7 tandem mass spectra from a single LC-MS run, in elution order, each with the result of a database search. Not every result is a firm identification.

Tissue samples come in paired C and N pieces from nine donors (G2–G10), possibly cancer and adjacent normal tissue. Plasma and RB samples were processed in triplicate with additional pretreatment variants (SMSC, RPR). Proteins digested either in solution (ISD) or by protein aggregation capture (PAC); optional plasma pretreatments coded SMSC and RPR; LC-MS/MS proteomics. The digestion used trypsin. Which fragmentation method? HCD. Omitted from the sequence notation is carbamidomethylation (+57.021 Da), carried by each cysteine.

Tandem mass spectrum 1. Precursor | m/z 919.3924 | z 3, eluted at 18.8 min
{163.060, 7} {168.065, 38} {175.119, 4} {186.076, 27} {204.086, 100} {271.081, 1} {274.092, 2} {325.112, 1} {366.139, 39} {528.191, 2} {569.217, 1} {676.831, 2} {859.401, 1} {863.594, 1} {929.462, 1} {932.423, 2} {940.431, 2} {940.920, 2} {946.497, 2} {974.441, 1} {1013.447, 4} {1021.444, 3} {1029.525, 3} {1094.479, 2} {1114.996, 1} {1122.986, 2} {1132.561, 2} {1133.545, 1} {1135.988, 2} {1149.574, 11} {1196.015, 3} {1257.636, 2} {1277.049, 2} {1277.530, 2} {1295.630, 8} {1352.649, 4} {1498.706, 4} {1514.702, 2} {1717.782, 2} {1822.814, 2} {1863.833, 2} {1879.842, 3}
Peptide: unknown

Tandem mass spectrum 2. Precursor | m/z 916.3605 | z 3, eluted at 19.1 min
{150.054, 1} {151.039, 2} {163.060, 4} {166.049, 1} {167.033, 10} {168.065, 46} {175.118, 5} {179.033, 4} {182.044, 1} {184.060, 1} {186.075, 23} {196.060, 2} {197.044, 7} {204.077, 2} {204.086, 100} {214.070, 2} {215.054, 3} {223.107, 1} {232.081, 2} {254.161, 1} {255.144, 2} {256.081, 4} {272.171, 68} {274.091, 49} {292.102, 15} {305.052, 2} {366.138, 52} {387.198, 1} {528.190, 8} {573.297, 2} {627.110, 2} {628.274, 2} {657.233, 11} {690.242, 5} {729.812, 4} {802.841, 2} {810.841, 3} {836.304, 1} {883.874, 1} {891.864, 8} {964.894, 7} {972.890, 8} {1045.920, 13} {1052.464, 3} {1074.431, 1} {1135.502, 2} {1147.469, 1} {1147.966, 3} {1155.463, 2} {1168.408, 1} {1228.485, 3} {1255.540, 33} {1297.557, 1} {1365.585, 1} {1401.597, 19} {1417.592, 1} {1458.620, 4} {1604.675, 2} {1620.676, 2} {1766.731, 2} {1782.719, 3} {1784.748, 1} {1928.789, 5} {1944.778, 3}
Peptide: SYN(+1694.60)DSVDPR
Assignment confidence: strong, 90%
Monoisotopic mass: 2746.0598 Da; Matched intensity: 82%; Residues whose order the peaks leave open: S1-D4, S5-V6
Fragment matches:
  168.07 oxonium HexNAc-2H2O
  175.12 y1
  186.08 oxonium HexNAc-H2O
  204.09 oxonium HexNAc
  223.11 a2
  254.16 y2-H2O
  255.14 y2-NH3
  272.17 y2
  274.09 oxonium NeuAc-H2O
  292.10 oxonium NeuAc
  366.14 oxonium HexHexNAc
  387.20 y3
  528.19 oxonium Hex2HexNAc
  573.30 y5
  628.27 Y1^2
  657.23 oxonium HexHexNAcNeuAc
  729.81 Y2^2
  802.84 Y2+Fuc^2
  810.84 Y3^2
  891.86 Y4^2
  972.89 Y5^2
  1052.46 Y0
  1255.54 Y1
  1401.60 Y1+Fuc
  1458.62 Y2
  1604.68 Y2+Fuc
  1620.68 Y3
  1782.72 Y4
  1944.78 Y5

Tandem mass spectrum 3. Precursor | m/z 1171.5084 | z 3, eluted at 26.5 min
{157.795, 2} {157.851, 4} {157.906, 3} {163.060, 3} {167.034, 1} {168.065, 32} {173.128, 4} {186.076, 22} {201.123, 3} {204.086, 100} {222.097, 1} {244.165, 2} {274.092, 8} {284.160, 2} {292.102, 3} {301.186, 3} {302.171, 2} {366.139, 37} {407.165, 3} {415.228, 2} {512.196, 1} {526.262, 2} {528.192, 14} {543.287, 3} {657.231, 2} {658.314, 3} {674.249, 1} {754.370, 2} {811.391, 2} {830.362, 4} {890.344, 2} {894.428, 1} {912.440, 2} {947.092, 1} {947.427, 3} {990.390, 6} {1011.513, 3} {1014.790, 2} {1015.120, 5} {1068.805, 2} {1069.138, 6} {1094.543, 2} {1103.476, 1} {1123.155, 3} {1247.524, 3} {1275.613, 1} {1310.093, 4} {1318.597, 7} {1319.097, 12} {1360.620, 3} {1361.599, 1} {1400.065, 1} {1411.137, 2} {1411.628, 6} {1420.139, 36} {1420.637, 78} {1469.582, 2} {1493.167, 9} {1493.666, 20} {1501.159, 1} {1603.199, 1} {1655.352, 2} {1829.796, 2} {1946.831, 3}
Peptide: TVTISDHGTVTYNGSICGDDQNGPK, glycosylated (about 876 Da of glycan, composition uncertain)
Assignment confidence: strong, 90%
Fragment matches:
  168.07 oxonium HexNAc-2H2O
  173.13 a2
  186.08 oxonium HexNAc-H2O
  201.12 b2
  204.09 oxonium HexNAc
  244.17 y2
  284.16 b3-H2O
  301.19 y3
  302.17 b3
  366.14 oxonium HexHexNAc
  415.23 y4
  512.20 oxonium HexHexNAcFuc
  526.26 y5-NH3
  528.19 oxonium Hex2HexNAc
  543.29 y5
  658.31 y6
  754.37 b7
  811.39 b8
  830.36 y8
  894.43 b9-H2O
  912.44 b9
  947.09 Y1^3
  947.43 Y1^3 M+1
  990.39 y9
  1011.51 b10
  1014.79 Y2^3
  1015.12 Y2^3 M+1
  1068.81 Y3^3
  1094.54 b11-H2O
  1103.48 y10
  1247.52 y12
  1275.61 b12
  1318.60 Y0^2
  1319.10 Y0^2 M+1
  1420.14 Y1^2
  1420.64 Y1^2 M+1
  1493.17 Y1+Fuc^2
  1493.67 Y1+Fuc^2 M+1

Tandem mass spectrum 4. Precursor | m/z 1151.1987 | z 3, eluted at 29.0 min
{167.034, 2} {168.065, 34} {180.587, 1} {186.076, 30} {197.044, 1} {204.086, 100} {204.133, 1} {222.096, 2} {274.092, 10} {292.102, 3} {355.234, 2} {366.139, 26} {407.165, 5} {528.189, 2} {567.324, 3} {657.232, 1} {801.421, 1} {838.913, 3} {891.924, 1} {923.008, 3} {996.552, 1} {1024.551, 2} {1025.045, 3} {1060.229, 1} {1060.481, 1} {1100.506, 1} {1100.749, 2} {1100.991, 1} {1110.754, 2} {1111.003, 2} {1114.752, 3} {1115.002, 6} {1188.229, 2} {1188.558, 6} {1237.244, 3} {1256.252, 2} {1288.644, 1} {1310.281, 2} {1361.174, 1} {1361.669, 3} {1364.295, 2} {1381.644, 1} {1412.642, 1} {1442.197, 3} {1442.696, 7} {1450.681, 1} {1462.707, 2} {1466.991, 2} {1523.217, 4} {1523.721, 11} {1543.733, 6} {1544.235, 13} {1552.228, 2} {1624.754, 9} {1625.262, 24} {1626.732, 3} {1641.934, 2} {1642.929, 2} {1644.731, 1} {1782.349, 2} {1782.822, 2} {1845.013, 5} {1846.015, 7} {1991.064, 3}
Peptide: not identified

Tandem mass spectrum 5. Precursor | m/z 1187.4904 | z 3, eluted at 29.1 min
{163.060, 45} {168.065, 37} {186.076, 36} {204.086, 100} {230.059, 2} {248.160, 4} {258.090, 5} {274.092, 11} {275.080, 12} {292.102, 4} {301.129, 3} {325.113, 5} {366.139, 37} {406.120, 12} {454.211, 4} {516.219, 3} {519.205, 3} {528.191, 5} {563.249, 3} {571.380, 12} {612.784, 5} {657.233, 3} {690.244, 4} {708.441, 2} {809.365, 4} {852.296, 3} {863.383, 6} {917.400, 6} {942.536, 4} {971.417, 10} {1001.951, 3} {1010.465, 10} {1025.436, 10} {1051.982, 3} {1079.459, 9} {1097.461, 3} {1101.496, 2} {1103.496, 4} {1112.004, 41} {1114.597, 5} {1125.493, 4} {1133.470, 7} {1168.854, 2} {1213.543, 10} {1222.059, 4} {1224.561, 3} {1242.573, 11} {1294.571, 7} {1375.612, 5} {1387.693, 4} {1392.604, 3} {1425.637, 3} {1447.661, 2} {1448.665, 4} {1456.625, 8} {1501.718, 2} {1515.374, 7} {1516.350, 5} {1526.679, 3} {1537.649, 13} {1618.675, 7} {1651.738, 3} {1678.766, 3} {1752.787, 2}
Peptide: CNMINGTDGDSFHPLITK carrying about 1541 Da of N-glycan of unsettled composition
Assignment confidence: strong, 90%
Fragment matches:
  168.07 oxonium HexNAc-2H2O
  186.08 oxonium HexNAc-H2O
  204.09 oxonium HexNAc
  248.16 y2
  275.08 b2
  366.14 oxonium HexHexNAc
  406.12 b3
  519.21 b4
  528.19 oxonium Hex2HexNAc
  571.38 y5
  708.44 y6
  809.37 Y2^3
  863.38 Y3^3
  917.40 Y4^3
  942.54 y8
  971.42 Y5^3
  1010.47 Y0^2
  1112.00 Y1^2
  1114.60 y10
  1213.54 Y2^2
  1294.57 Y3^2
  1375.61 Y4^2
  1387.69 y13
  1456.63 Y5^2
  1501.72 y14

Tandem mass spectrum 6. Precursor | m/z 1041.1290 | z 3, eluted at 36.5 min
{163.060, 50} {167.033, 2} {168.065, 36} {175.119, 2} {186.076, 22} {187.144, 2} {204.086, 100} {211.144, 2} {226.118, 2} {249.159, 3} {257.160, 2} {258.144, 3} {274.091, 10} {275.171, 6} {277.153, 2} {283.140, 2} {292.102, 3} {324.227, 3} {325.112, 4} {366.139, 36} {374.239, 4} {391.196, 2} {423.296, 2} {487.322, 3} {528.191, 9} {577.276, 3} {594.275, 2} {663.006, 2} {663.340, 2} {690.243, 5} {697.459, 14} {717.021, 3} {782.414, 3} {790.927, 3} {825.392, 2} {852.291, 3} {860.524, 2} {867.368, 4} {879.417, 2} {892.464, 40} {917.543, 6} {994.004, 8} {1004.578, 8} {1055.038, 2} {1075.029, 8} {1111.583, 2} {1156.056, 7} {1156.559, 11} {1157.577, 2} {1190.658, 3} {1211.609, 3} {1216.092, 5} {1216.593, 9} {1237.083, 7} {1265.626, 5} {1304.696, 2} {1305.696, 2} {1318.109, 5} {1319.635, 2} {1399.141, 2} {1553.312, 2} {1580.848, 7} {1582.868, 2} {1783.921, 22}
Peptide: IYNWSGYPLLVQK with an N-glycan of about 1541 Da, composition not settled
Assignment confidence: strong, 90%
Fragment matches:
  168.07 oxonium HexNAc-2H2O
  186.08 oxonium HexNAc-H2O
  204.09 oxonium HexNAc
  211.14 int(PL)
  249.16 a2
  257.16 y2-H2O
  258.14 y2-NH3
  275.17 y2
  277.15 b2
  324.23 int(PLL)
  366.14 oxonium HexHexNAc
  374.24 y3
  391.20 b3
  423.30 int(PLLV)
  487.32 y4
  528.19 oxonium Hex2HexNAc
  577.28 b4
  663.01 Y2^3
  663.34 Y2^3 M+1
  697.46 y6
  717.02 Y3^3
  790.93 Y0^2
  860.52 y7
  867.37 b7-NH3
  892.46 Y1^2
  917.54 y8
  994.00 Y2^2
  1004.58 y9
  1075.03 Y3^2
  1156.06 Y4^2
  1156.56 Y4^2 M+1
  1190.66 y10
  1237.08 Y5^2
  1304.70 y11
  1305.70 y11 M+1
  1580.85 Y0
  1783.92 Y1

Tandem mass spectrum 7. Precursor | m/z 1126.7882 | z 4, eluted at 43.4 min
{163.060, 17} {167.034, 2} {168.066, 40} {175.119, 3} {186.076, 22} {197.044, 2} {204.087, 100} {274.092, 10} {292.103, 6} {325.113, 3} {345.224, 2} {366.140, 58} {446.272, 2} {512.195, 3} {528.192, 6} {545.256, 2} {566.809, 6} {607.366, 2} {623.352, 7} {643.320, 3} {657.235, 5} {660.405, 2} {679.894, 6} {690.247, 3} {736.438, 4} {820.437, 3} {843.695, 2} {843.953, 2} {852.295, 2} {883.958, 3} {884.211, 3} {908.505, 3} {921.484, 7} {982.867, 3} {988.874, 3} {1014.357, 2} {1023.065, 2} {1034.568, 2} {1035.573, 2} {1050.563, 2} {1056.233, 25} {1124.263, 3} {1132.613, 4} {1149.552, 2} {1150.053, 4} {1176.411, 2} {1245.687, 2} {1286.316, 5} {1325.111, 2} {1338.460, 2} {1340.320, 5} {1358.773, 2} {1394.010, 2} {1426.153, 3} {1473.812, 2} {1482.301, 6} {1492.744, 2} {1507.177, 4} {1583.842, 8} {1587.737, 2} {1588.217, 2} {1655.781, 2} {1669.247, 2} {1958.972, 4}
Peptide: LSLHRPALEDLLLGSEANLTCTLTGLR carrying about 1541 Da of N-glycan of unsettled composition
Assignment confidence: strong, 90%
Fragment matches:
  168.07 oxonium HexNAc-2H2O
  175.12 y1
  186.08 oxonium HexNAc-H2O
  204.09 oxonium HexNAc
  345.22 y3
  366.14 oxonium HexHexNAc
  446.27 y4
  528.19 oxonium Hex2HexNAc
  566.81 b10^2
  607.37 b5
  623.35 b11^2
  660.41 y6
  679.89 b12^2
  736.44 b13^2
  820.44 y7
  908.51 b17^2
  921.48 y8
  1034.57 y9
  1035.57 y9 M+1
  1056.23 Y1^3
  1132.61 b10
  1245.69 b11
  1358.77 b12
  1482.30 Y0^2
  1492.74 y14
  1583.84 Y1^2